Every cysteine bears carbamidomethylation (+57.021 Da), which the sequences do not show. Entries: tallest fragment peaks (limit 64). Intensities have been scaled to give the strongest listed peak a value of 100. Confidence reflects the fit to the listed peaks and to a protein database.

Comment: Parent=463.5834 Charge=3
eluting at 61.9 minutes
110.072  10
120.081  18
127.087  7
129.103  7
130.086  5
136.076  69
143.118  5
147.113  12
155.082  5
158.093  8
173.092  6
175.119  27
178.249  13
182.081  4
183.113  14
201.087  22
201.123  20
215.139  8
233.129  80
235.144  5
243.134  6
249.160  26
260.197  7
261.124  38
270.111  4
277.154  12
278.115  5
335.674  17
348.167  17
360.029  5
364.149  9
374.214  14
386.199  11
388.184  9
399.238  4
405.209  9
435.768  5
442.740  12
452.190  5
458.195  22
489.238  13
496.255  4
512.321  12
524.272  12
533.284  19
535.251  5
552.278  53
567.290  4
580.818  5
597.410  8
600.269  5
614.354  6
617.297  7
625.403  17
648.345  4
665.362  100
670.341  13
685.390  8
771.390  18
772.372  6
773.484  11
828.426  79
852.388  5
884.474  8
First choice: EVLYLTHAWTR (99%)
Modifications: none
Formula: C65H97N17O17
Bonds covered: 7 of 10
Observed mass: 1387.728 Da
Stretches of unproven order: E1-V2, A8-T10
Assigned peaks: 110.07 (imm(H)), 136.08 (imm(Y)), 158.09 (y1-NH3), 175.12 (y1), 201.12 (a2), 335.67 (y5++), 386.20 (y6++), 442.74 (y7++), 524.27 (y8++), 533.28 (y4), 580.82 (y9++), 670.34 (y5), 771.39 (y6), 884.47 (y7)

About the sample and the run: The origin of the sample is Moorella thermoacetica ATCC 39073. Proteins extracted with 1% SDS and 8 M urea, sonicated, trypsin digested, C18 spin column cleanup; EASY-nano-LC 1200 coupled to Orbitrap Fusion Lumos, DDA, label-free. Conditions of this sample: strain: ATCC 39073. Protein digestion was performed with trypsin. Mass spectrometer Orbitrap Fusion Lumos, fragmentation HCD.